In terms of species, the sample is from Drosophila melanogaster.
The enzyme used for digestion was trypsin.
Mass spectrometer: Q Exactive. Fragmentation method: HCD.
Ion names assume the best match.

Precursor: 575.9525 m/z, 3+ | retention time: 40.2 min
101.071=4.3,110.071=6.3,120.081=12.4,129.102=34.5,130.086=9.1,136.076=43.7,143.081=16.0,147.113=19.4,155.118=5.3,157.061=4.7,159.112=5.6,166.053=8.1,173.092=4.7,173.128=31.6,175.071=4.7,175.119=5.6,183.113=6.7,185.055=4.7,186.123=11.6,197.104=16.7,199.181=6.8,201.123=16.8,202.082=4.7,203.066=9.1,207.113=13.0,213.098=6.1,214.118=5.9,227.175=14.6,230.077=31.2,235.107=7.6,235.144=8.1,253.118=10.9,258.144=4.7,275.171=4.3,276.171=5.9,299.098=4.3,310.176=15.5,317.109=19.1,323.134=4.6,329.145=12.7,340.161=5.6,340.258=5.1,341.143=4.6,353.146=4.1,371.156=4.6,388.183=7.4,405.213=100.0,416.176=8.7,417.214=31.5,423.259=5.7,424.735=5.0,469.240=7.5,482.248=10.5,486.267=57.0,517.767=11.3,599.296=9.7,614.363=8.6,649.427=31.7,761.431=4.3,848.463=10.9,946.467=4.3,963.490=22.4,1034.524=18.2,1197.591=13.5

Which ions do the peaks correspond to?
mz,ion
147.113,y1 +K
275.171,y2 +Q
486.267,y4 +PN
614.363,y5 +K
761.431,y6 +F
848.463,y7 +S
424.735,y7²⁺
963.490,y8 +N[Deamidated]
482.248,y8²⁺
1034.524,y9 +A
517.767,y9²⁺
1197.591,y10 +Y
599.296,y10²⁺
201.123,b2 +LS
129.102,y1-H2O
130.086,y1-NH3
258.144,y2-NH3
469.240,y4-NH3
946.467,y8-NH3
183.113,b2-H2O
173.128,a2
299.098,internal SDN-H2O
317.109,internal SDN
329.145,internal DNV
340.161,internal PNQ
416.176,internal SDNV
101.071,immonium Q
120.081,immonium F
136.076,immonium Y

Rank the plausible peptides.
LSDNVYAN[Deamidated]SFKPNQK
P(correct): 99%

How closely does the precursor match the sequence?
Taking 575.9529 as the calculated m/z, the error equals -0.7 ppm.

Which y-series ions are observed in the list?
y1, y2, y4, y5, y6, y7, y8, y9 and y10.

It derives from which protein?
H/ACA ribonucleoprotein complex subunit 1 (Gar1, Q7KVQ0), residues 126 to 140.

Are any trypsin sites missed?
Zero.